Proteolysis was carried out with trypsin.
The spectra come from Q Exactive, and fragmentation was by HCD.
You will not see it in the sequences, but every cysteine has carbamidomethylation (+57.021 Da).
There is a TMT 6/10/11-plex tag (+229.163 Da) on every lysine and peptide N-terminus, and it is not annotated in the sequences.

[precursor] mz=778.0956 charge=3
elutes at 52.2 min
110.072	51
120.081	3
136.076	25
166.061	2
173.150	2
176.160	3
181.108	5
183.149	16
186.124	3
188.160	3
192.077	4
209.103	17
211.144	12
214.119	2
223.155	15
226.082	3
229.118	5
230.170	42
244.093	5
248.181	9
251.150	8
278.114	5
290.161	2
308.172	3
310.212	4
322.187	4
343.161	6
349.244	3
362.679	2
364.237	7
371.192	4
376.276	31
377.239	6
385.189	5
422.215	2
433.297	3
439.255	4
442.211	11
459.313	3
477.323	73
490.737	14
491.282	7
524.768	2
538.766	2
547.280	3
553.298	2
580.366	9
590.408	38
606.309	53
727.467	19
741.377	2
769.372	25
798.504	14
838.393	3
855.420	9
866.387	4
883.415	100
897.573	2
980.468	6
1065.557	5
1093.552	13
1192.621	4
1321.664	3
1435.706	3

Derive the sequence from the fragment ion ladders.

The precursor sits at m/z 778.0956 with charge 3+, so the neutral mass is 2331.265 Da.

y ions, from the C-terminus, starting at water plus a proton (19.018):
y1 376.276: +357.258 = K(+229.16)
y2 477.323: +101.047 = T
y3 590.408: +113.085 = L/I
y4 727.467: +137.059 = H
y5 798.504: +71.037 = A
y6 897.573: +99.069 = V
Interval from the last y ion to the full peptide (MH+): 1434.70 = unidentified residues

b series read N-terminus first; origin at a proton (1.007):
b1 377.239: +376.232 = F with the terminal +229.16
b2 491.282: +114.043 = N
b3 606.309: +115.027 = D
b4 769.372: +163.063 = Y
b5 883.415: +114.043 = N
b6 980.468: +97.053 = P
b7 1093.552: +113.084 = L/I
b8 1192.621: +99.069 = V
b9 1321.664: +129.043 = E
b10 1435.706: +114.042 = N

Matched to FNDYNPLVENVAHITK, 2331.263 Da calc. These steps cannot tell L from I.

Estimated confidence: confident
Peaks accounted for: imm. H = 110.072 | imm. F = 120.081 | imm. Y = 136.076 | internal AH-CO = 181.108 | internal PL-CO = 183.149 | internal NV-CO = 186.124 | internal AH = 209.103 | internal PL = 211.144 | internal NV = 214.119 | internal HI-CO = 223.155 | internal EN-H2O = 226.082 | internal VE = 229.118 | intact tag = 230.170 | internal EN = 244.093 | internal HI = 251.150 | internal YN = 278.114 | internal VAH = 308.172 | internal PLV = 310.212 | internal AHI = 322.187 | internal VEN = 343.161 | a1 = 349.244 | y4²⁺ = 364.237 | y1 = 376.276 | b1 = 377.239 | internal NVAH = 422.215 | internal PLVE = 439.255 | y2-H2O = 459.313 | y2 = 477.323 | b2 = 491.282 | internal PLVEN = 553.298 | y3 = 590.408 | b3 = 606.309 | y4 = 727.467 | a4 = 741.377 | b4 = 769.372 | y5 = 798.504 | a5 = 855.420 | b5-NH3 = 866.387 | b5 = 883.415 | y6 = 897.573 | b6 = 980.468 | a7 = 1065.557 | b7 = 1093.552 | b8 = 1192.621 | b9 = 1321.664 | b10 = 1435.706